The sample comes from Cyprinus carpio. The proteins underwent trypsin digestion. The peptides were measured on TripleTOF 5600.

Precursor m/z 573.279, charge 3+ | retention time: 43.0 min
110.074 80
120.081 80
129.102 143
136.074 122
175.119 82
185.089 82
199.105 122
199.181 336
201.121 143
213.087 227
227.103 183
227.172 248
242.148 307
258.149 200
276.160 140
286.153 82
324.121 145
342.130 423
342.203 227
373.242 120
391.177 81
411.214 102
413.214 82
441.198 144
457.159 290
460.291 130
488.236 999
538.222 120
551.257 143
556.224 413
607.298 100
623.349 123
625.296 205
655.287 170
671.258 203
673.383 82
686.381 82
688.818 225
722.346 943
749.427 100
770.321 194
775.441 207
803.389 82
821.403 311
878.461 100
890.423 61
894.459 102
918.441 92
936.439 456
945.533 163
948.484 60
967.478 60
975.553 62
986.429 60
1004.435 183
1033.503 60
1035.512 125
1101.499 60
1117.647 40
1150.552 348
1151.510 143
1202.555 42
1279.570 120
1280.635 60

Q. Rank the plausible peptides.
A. LLDPEDVDVPHPDEK
Assignment confidence: very strong, 99%

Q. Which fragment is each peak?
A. 129.102 (y1-H2O+); 199.181 (a2+); 213.087 (internal-DP); 227.103 (internal-PE); 227.172 (b2+); 258.149 (y2-H2O+); 276.160 (y2+); 324.121 (internal-DPE-H2O); 342.130 (internal-DPE); 342.203 (b3+); 391.177 (y3+); 411.214 (y7++); 441.198 (internal-PEDV); 457.159 (internal-DPED); 488.236 (y4+); 556.224 (internal-PEDVD); 625.296 (y5+); 688.818 (y12++); 722.346 (y6+); 803.389 (y7-H2O+); 821.403 (y7+); 918.441 (y8-H2O+); 936.439 (y8+); 1035.512 (y9+); 1150.552 (y10+); 1279.570 (y11+)

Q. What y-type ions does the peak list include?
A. y2, y3, y4, y5, y6, y7, y8, y9, y10, y11 and y12.

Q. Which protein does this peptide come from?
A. Plectin b (A0A8C1P1H9), residues 1581 to 1595; it is shared, with other genes numbering 111.

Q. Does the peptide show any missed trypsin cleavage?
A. No, none.